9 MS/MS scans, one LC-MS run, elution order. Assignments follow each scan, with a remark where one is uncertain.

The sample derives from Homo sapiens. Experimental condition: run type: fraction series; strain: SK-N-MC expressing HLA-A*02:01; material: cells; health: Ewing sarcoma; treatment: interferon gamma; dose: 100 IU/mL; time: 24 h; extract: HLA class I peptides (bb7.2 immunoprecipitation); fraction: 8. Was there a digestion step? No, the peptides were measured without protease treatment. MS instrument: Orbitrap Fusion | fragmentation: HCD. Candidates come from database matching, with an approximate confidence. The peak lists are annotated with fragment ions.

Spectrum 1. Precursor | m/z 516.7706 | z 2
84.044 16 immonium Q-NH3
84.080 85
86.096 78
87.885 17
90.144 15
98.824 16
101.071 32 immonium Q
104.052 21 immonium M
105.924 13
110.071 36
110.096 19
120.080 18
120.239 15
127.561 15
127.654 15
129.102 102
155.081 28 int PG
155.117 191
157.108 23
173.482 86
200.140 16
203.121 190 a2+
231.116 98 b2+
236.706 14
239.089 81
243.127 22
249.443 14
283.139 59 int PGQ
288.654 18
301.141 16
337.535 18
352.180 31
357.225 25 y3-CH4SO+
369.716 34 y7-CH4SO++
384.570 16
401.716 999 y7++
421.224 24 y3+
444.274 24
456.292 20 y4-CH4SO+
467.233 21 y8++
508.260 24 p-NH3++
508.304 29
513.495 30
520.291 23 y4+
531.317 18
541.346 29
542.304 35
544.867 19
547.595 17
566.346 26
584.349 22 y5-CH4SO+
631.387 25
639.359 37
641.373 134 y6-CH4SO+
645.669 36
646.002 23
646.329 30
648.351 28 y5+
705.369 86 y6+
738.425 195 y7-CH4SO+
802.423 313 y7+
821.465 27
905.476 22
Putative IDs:
  VMPGQVM[Oxidation]RV (confidence 98%)
Monoisotopic mass: 1031.5256 Da
Cleavages seen: 6 of 8

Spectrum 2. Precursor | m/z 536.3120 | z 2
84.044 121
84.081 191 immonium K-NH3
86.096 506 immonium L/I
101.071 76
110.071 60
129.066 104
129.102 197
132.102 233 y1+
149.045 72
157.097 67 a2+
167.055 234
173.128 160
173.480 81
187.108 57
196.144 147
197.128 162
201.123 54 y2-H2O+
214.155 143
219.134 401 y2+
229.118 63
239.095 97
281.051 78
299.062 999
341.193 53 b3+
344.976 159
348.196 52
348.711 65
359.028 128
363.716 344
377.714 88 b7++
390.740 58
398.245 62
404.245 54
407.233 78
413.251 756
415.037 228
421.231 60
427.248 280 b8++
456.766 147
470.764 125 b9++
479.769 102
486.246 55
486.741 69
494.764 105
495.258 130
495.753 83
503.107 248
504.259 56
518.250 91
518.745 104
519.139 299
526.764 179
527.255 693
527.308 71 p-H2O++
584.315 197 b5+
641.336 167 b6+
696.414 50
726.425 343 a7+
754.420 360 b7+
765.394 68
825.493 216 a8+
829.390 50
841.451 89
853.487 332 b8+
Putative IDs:
  SPRKDGLVSL (confidence 95%)
Monoisotopic mass: 1070.6084 Da
Cleavages seen: 6 of 9

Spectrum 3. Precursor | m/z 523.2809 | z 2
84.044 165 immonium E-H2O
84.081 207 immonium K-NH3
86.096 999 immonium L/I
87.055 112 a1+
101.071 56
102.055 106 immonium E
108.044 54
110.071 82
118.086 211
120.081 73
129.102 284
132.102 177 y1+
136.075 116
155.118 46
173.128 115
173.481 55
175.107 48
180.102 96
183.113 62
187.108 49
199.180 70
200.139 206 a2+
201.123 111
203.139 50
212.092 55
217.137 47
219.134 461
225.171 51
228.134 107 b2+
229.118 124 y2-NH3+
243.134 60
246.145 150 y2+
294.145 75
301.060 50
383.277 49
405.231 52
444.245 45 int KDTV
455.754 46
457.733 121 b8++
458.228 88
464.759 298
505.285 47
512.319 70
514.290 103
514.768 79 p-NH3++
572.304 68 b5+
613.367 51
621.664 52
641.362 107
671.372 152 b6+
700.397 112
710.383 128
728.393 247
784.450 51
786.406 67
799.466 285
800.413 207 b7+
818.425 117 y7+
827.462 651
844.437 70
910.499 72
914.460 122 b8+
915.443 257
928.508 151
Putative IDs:
  NLKDTVENL (confidence 85%)
Monoisotopic mass: 1044.5451 Da
Cleavages seen: 5 of 8

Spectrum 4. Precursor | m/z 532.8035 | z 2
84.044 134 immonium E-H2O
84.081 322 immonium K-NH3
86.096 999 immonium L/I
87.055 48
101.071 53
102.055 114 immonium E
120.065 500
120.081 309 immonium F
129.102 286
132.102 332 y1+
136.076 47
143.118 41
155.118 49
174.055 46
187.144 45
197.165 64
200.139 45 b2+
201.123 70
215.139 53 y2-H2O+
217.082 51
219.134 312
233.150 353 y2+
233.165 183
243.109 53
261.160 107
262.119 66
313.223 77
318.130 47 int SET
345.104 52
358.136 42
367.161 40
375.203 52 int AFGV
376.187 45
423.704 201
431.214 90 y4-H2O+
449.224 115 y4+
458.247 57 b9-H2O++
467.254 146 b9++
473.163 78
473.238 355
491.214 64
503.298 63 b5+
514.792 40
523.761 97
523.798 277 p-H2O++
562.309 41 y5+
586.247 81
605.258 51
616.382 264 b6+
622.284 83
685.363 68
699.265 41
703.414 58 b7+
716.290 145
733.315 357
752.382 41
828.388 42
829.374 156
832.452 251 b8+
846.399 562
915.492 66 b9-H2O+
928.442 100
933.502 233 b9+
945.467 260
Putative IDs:
  KAFGVLSETL (confidence 90%)
Monoisotopic mass: 1063.5914 Da
Cleavages seen: 6 of 9

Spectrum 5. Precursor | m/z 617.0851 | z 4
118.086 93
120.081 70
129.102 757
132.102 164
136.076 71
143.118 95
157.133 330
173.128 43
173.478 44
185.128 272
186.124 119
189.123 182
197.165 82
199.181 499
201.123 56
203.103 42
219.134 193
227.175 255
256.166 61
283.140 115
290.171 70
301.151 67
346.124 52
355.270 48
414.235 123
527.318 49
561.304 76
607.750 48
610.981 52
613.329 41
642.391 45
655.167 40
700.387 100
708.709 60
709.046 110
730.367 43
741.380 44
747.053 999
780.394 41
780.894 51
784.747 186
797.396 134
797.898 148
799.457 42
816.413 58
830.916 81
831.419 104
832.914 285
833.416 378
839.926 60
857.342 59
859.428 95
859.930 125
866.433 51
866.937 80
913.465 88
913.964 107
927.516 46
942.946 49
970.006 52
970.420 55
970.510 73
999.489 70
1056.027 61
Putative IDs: no confident match

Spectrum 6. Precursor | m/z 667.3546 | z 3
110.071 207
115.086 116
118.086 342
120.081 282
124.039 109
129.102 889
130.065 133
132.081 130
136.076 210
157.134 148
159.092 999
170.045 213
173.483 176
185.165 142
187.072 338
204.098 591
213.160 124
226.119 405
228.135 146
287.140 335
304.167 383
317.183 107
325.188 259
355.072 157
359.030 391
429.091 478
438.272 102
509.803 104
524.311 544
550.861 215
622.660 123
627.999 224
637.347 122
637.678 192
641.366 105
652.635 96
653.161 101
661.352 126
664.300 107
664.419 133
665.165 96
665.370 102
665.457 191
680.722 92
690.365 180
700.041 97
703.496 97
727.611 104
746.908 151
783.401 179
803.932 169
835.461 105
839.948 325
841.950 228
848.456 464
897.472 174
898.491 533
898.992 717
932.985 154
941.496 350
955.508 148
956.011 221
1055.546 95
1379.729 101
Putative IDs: no peptide assigned

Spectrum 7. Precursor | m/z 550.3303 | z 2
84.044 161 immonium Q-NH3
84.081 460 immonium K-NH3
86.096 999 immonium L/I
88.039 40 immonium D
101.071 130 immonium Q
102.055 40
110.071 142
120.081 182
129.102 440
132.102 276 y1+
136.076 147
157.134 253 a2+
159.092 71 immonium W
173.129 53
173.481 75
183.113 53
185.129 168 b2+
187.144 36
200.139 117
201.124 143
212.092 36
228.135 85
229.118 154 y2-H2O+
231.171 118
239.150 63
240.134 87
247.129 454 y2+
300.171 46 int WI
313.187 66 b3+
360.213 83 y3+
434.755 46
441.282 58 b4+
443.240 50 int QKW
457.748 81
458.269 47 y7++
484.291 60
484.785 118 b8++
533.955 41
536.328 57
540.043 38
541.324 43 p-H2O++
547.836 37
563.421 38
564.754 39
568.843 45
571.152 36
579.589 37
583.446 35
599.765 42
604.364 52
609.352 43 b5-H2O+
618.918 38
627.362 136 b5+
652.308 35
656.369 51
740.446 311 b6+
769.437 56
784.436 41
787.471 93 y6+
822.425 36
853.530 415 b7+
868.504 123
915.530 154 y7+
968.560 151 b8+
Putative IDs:
  ALQKWIIDL (confidence 95%)
Monoisotopic mass: 1098.6437 Da
Cleavages seen: 7 of 8

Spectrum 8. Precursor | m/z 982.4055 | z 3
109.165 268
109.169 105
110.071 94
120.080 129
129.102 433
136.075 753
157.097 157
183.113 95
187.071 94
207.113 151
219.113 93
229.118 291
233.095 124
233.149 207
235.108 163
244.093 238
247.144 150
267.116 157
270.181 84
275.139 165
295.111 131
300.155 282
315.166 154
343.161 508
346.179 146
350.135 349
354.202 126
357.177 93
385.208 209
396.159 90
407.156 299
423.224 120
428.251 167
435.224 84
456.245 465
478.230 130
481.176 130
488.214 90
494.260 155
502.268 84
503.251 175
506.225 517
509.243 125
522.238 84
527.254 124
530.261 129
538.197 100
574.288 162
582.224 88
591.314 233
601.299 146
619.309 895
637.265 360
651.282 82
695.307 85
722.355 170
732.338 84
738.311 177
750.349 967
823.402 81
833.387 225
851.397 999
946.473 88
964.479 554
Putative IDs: unidentified

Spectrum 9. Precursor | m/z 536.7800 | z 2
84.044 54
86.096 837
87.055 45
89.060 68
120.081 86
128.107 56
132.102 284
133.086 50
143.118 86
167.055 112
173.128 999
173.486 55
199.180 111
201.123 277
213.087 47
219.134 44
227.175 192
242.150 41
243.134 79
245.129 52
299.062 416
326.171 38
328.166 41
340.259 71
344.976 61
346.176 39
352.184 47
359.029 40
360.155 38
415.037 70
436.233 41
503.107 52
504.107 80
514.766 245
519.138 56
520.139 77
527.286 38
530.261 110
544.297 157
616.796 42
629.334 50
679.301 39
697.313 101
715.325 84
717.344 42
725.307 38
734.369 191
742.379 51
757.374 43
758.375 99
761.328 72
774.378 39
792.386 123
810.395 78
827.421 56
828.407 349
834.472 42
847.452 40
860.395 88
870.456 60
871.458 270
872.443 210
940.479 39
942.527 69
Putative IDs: no peptide assigned